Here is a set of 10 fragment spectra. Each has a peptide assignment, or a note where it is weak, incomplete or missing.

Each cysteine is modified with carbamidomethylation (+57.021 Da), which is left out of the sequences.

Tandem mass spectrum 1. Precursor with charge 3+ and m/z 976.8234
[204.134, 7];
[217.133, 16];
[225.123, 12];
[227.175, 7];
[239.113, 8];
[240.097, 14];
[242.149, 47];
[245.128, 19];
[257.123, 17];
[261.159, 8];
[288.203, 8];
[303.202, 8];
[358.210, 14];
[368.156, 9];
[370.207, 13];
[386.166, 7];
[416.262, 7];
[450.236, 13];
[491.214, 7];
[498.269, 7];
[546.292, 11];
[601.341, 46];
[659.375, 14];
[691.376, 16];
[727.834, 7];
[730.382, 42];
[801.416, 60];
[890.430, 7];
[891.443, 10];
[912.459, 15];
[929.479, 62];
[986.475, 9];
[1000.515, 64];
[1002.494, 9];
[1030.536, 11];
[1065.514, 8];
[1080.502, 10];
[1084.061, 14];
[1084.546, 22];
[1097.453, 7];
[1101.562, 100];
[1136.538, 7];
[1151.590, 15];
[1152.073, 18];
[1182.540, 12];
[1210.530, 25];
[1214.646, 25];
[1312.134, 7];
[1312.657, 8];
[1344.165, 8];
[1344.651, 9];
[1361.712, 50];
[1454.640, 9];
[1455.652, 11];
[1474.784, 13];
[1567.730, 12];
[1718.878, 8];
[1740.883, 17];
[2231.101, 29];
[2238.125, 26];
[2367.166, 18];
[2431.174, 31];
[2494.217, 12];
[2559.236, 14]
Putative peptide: ILEGFVPTYESTVTQ(+0.98)ELQEAGAIM(+15.99)VGK as its M+1 isotope (confidence 40%) / ILEGFVPTYESTVTQELQ(+0.98)EAGAIM(+15.99)VGK as its M+1 isotope (confidence 40%) / ILEGFVPTYESTVTQELQEAGAIM(+15.99)VGK as its M+2 isotope (confidence 10%)
Either deamidation, or the instrument picked a heavier isotope.
Measured neutral mass: 2927.448 Da (M+1 peak)
Peak labels (top candidate): 204.134 is y2; 227.175 is b2; 303.202 is y3; 450.236 is y4; 546.292 is y5-NH3; 659.375 is b6; 691.376 is y7; 1002.494 is y10-NH3

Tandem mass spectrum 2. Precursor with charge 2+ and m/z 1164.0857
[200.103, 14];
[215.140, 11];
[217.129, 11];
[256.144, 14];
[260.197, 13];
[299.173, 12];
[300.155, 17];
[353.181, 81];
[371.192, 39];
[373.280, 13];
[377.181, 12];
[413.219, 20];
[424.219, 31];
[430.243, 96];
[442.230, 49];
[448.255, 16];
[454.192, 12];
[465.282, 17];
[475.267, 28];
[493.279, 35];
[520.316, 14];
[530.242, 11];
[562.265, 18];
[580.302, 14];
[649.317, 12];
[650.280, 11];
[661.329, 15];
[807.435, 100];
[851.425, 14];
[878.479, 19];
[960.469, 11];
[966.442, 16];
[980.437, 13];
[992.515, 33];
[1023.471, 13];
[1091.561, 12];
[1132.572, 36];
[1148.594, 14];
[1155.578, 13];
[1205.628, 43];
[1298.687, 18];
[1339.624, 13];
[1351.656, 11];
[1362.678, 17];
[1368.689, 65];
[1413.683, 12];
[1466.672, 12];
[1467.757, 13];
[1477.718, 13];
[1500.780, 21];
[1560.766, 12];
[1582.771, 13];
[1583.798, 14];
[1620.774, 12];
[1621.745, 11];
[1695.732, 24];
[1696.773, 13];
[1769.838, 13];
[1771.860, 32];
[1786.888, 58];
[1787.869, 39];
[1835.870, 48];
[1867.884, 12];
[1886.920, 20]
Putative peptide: ELQAVGFDVYGGVNAPYVW(+15.99)VK (confidence 75%)
Measured neutral mass: 2326.157 Da
Peak labels: 200.103 is int QA; 215.140 is a2; 299.173 is int QAV; 353.181 is b3-H2O; 371.192 is b3; 377.181 is int VYGG; 424.219 is b4-H2O; 430.243 is y3-H2O; 442.230 is b4; 448.255 is y3; 562.265 is int PYVW(+15.99); 580.302 is b6-H2O; 661.329 is int PYVW(+15.99)V; 807.435 is y6; 878.479 is y7; 992.515 is y8; 1148.594 is y10; 1155.578 is precursor-NH3^2; 1205.628 is y11; 1351.656 is y12-NH3; 1368.689 is y12; 1467.757 is y13; 1582.771 is y14; 1769.838 is y16-NH3; 1786.888 is y16

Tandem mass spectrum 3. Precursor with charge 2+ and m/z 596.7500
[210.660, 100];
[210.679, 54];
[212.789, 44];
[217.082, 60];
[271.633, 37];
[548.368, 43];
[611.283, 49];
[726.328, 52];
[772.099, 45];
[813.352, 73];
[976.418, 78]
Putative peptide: SEYSDCYIR (confidence 90%)
Elemental formula: C50H73N13O19S
Matched intensity: 42%
Bonds covered: 3 of 8
Measured neutral mass: 1191.485 Da
Peak labels: 217.082 is b2; 726.328 is y5; 813.352 is y6; 976.418 is y7

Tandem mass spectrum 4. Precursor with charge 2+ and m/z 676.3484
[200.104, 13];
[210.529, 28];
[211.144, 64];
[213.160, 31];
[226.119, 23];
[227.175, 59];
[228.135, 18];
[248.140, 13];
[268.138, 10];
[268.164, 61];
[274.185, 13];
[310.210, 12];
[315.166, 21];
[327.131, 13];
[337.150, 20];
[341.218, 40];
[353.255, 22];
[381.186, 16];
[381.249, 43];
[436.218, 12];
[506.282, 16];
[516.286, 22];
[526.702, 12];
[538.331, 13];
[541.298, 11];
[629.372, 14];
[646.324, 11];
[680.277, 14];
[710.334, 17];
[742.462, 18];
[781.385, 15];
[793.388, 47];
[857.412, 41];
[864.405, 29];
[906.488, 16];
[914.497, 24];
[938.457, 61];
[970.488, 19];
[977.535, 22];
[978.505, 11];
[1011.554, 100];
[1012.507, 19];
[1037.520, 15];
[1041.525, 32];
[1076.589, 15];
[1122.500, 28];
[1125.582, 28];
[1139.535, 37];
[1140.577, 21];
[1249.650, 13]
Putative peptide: LVQFALEDVPQA with a sodium ion in place of a proton (+21.982 Da); the site is not settled (confidence 90%)
Measured neutral mass: 1350.682 Da
Peak labels: 200.104 is y2-H2O; 213.160 is b2; 315.166 is y3; 341.218 is b3; 680.277 is y6; 864.405 is y8; 938.457 is b8; 1037.520 is b9; 1122.500 is y10-NH3; 1139.535 is y10

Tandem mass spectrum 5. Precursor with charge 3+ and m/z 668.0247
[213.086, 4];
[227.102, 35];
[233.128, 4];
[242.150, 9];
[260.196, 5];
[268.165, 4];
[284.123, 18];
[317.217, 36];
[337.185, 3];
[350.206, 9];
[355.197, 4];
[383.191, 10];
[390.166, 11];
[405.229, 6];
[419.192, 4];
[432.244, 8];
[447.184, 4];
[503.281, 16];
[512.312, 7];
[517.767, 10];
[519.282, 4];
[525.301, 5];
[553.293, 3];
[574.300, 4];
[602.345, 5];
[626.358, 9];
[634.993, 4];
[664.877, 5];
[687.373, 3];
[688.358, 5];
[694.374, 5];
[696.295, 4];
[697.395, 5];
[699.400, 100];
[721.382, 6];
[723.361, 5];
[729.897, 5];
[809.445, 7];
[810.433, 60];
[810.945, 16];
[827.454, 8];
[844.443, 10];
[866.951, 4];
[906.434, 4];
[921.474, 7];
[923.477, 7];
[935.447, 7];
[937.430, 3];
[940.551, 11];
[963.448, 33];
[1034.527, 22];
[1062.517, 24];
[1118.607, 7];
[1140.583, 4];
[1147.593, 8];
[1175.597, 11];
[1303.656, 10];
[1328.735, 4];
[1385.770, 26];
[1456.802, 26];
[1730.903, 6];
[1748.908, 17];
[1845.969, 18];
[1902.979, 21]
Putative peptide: unknown
Measured neutral mass: 2001.052 Da

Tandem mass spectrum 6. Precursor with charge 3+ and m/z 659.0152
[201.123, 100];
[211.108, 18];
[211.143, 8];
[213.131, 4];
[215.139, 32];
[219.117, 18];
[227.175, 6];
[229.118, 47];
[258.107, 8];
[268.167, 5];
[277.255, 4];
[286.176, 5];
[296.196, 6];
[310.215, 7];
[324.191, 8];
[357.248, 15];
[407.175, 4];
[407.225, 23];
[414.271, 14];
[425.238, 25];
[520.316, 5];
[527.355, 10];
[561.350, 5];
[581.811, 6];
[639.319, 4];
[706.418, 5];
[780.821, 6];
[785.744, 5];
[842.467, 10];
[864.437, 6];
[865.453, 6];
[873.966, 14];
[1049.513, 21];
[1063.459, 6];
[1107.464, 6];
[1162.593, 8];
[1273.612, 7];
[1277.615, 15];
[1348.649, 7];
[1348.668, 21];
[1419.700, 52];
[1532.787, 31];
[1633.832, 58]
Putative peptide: EVITLAADLGQGEELGPIK plus a sodium ion in place of a proton (+21.982 Da), site not determined (confidence 90%)
Measured neutral mass: 1974.024 Da
Peak labels: 201.123 is a2; 211.108 is b2-H2O; 211.143 is int PI; 215.139 is int IT; 229.118 is b2; 258.107 is int AAD; 268.167 is int LGP; 286.176 is int TLA; 324.191 is b3-H2O; 357.248 is y3; 414.271 is y4; 425.238 is b4-H2O; 527.355 is y5; 581.811 is y11^2; 639.319 is y12^2; 864.437 is y8; 865.453 is y17-NH3^2; 873.966 is y17^2; 1049.513 is y10; 1162.593 is y11; 1277.615 is y12; 1348.668 is y13; 1419.700 is y14; 1532.787 is y15; 1633.832 is y16

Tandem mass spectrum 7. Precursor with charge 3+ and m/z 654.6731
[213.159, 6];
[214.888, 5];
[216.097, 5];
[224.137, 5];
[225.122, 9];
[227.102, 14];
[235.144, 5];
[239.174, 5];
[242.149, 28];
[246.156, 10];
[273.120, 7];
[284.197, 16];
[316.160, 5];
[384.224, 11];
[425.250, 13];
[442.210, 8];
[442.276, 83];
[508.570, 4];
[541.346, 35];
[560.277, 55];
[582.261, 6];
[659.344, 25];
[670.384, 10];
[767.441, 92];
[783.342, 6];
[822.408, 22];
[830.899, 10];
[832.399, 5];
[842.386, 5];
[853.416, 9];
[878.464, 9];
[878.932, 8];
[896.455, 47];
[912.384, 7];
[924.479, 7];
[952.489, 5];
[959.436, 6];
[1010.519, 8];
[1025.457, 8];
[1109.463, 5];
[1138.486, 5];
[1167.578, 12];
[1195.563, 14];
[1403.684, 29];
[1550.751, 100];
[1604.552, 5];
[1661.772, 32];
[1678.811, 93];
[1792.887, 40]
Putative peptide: unidentified
Measured neutral mass: 1960.997 Da

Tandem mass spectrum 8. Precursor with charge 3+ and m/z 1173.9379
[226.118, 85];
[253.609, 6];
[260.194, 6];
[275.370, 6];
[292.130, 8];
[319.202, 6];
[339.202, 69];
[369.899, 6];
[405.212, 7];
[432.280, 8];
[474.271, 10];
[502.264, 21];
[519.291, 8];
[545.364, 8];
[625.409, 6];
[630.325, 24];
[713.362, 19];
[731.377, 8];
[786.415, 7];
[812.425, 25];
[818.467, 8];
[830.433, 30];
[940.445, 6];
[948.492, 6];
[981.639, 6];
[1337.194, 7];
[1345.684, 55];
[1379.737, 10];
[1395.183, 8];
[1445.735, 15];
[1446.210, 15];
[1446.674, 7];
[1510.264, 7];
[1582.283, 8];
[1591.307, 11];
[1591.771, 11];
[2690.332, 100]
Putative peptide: PQLYQTVPLSNISQAEQQDRYLESGELTALK (confidence 90%)
Elemental formula: C154H247N41O53
Matched intensity: 84%
Bonds covered: 12 of 30
Measured neutral mass: 3518.792 Da
Peak labels: 226.118 is b2; 260.194 is y2; 292.130 is int YQ; 339.202 is b3; 405.212 is int QLY; 432.280 is y4; 474.271 is a4; 502.264 is b4; 545.364 is y5; 630.325 is b5; 713.362 is b6-H2O; 731.377 is b6; 812.425 is b7-H2O; 818.467 is y8; 830.433 is b7; 1337.194 is y24-NH3^2; 1345.684 is y24^2; 1379.737 is y12; 1395.183 is b24^2; 1445.735 is y26^2; 1582.283 is y28-H2O^2; 1591.307 is y28^2; 2690.332 is y24

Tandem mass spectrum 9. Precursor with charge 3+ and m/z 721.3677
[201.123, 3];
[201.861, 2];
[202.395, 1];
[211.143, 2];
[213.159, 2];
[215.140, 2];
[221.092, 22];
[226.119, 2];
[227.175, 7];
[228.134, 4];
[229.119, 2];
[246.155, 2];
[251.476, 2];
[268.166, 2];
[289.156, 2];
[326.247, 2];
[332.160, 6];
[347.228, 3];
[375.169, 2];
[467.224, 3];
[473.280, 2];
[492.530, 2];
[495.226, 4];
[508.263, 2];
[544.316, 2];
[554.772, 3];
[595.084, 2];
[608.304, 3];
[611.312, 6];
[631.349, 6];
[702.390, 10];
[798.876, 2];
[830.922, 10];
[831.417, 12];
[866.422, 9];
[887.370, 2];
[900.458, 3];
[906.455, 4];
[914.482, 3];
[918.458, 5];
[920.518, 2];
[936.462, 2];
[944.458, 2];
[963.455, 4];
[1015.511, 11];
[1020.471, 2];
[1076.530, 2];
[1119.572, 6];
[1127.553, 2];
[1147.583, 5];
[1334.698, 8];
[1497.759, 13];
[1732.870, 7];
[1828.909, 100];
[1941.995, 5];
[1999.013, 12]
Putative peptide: no confident match
Measured neutral mass: 2161.081 Da

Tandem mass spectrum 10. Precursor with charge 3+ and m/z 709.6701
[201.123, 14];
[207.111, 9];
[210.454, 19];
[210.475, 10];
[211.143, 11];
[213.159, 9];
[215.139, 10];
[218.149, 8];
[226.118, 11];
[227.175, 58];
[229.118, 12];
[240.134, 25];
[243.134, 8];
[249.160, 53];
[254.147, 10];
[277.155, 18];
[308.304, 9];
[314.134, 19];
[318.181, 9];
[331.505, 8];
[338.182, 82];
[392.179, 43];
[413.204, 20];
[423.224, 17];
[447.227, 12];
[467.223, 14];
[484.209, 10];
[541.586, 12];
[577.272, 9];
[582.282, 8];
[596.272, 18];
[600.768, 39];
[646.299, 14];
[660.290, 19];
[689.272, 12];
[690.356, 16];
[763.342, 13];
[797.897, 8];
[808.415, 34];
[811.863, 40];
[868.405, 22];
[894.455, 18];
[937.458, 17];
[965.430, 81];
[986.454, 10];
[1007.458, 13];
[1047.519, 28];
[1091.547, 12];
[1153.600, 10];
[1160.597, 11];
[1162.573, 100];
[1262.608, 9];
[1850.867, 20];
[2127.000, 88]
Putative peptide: LYDLPPLDPQEVIEEYR + a calcium ion in place of two protons (+37.947 Da) (site open) (confidence 90%)
Measured neutral mass: 2125.988 Da
Peak labels: 201.123 is int DL-CO; 211.143 is int LP; 213.159 is int VI; 215.139 is int IE-CO; 226.118 is int PQ; 229.118 is int DL; 243.134 is int IE; 249.160 is a2; 277.155 is b2; 338.182 is y2; 392.179 is b3; 423.224 is int DLPP; 467.223 is y3; 596.272 is y4; 763.342 is y12^2; 808.415 is y6; 811.863 is y13^2; 868.405 is y14^2; 937.458 is y7; 965.430 is b8; 1007.458 is y16^2; 1047.519 is y8-H2O; 1162.573 is y9; 1850.867 is y15; 2127.000 is precursor

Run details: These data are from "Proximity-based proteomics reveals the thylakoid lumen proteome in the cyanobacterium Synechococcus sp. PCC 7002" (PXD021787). Organisms in this study: Synechococcus sp. and Picosynechococcus sp. PCC 7002. In vivo biotin-phenol/H2O2 labelling, bead-beating lysis in RIPA buffer, streptavidin bead enrichment, on-bead trypsin digestion, STAGE-tip desalting; nanoLC on BEH C18 with a 160 min gradient, Q Exactive HF-X top-12 DDA; MaxQuant LFQ. The protease here was trypsin. Data were collected on Q Exactive HF-X. The peak lists were processed by MaxQuant, which moves fragments of known charge to their 1+ m/z.